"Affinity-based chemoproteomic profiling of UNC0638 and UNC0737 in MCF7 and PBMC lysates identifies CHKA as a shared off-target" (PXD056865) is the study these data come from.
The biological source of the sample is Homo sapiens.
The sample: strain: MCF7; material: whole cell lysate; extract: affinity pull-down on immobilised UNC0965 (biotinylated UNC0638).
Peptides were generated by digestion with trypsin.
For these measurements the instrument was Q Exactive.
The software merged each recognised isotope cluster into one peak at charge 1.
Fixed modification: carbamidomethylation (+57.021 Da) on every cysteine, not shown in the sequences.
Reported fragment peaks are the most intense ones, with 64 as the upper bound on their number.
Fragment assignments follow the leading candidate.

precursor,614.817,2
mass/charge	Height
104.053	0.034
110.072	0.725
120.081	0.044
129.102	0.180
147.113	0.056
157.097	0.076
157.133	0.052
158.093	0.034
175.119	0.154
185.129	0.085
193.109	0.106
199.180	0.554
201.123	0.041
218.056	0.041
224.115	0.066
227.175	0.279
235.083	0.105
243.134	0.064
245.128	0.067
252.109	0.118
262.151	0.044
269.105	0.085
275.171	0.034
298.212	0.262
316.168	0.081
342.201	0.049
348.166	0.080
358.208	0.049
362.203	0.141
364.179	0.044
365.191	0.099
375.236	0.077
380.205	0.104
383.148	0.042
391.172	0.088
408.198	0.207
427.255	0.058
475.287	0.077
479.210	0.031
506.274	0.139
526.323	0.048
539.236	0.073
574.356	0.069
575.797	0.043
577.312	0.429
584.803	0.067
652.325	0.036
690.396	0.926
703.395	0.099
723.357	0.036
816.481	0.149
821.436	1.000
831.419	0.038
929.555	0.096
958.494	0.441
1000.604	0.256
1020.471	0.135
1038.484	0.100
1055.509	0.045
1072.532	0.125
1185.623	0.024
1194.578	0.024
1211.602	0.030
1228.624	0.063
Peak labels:
104.053  immonium M
110.072  immonium H
129.102  a1
157.097  b1
157.133  int(LA-CO)
158.093  y1-NH3
175.119  y1
185.129  int(LA)
201.123  int(LS)
224.115  int(NH-CO)
252.109  int(NH)
262.151  y2
269.105  int(HM)
316.168  int(MLA)
358.208  y3-NH3
375.236  y3
380.205  a3
383.148  int(NHM)
391.172  b3-NH3
408.198  b3
506.274  y4
539.236  b4
577.312  y5
652.325  b5
690.396  y6
723.357  b6
821.436  y7
958.494  y8
1055.509  y9-NH3
1072.532  y9
1228.624  prec
ID: (+43.01)-LNHMLAMLSR, 0.90
Modified residues: carbamylation on the N-terminus
Elemental formula: C51H89N17O14S2
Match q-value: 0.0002
Source protein: Protein FAM83D (FAM83D, Q9H4H8)
Location: 542-551
Organism: Homo sapiens
Observed mass: 1227.619 Da
Stretches of unproven order: none